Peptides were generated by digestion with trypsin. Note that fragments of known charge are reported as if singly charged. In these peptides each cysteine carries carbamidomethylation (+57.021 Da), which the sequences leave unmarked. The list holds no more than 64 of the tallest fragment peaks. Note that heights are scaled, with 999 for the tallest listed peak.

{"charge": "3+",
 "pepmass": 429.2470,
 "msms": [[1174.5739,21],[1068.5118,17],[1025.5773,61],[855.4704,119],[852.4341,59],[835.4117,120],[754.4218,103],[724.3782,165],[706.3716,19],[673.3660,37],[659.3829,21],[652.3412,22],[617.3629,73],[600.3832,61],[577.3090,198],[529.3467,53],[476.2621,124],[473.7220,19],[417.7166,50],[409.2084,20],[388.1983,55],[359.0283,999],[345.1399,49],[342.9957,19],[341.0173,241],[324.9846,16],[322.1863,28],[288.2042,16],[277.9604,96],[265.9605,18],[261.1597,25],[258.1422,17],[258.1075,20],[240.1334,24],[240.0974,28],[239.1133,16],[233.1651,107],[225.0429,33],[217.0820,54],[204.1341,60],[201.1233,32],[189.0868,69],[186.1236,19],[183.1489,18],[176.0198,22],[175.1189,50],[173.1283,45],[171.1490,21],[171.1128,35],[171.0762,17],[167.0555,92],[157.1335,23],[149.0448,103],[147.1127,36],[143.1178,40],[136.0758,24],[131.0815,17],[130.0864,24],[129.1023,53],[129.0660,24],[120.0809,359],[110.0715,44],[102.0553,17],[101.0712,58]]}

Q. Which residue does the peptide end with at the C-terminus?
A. Residue: lysine (K).

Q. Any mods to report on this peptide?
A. No modifications to list.

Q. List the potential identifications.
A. FLAVTHGVSAVGK, 99%

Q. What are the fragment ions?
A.
- y1 +K, 147.1127
- y2 +G, 204.1341
- y7, 617.3629
- y8 +H, 754.4218
- y9 +T, 855.4704
- y11 +AV, 1025.5773
- b2 +FL, 261.1597
- y1-H2O, 129.1023
- y1-NH3, 130.0864
- y2-H2O, 186.1236
- a2, 233.1651
- imm. H, 110.0715
- imm. F, 120.0809

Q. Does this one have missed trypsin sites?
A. Missed cleavages: none.

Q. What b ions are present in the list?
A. b2.

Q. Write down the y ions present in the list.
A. y1, y2, y7, y8, y9 and y11.